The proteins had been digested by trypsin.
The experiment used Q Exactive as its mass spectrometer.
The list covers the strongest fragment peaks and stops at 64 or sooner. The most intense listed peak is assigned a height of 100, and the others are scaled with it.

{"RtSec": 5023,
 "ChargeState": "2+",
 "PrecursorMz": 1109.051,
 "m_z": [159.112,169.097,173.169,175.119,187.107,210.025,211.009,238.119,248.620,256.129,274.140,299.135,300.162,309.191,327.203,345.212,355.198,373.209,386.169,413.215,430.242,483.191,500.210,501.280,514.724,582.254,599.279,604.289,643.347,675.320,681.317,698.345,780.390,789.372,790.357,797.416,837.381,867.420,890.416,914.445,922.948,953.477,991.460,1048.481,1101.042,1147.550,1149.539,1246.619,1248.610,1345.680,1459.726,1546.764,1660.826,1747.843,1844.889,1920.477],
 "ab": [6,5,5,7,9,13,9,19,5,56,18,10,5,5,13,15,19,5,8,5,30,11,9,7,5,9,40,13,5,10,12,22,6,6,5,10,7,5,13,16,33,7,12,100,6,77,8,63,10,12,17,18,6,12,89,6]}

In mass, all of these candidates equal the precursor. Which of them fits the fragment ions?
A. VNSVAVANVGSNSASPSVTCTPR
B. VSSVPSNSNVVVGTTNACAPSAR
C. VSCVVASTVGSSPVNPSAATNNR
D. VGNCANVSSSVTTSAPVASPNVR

Select B (VSSVPSNSNVVVGTTNACAPSAR).

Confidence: high
Peak identities: 159.11 [a2]; 169.10 [b2-H2O]; 175.12 [y1]; 187.11 [b2]; 256.13 [b3-H2O]; 274.14 [b3]; 299.14 [internal PSN]; 345.21 [a4]; 355.20 [b4-H2O]; 373.21 [b4]; 386.17 [internal PSNS]; 413.22 [y4-NH3]; 430.24 [y4]; 500.21 [internal PSNSN]; 501.28 [y5]; 599.28 [internal PSNSNV]; 604.29 [y6]; 675.32 [y7]; 789.37 [y8]; 890.42 [y9]; 914.45 [y19-NH3++]; 922.95 [y19++]; 953.48 [b10-H2O]; 991.46 [y10]; 1048.48 [y11]; 1147.55 [y12]; 1246.62 [y13]; 1345.68 [y14]; 1459.73 [y15]; 1546.76 [y16]; 1660.83 [y17]; 1747.84 [y18]; 1844.89 [y19]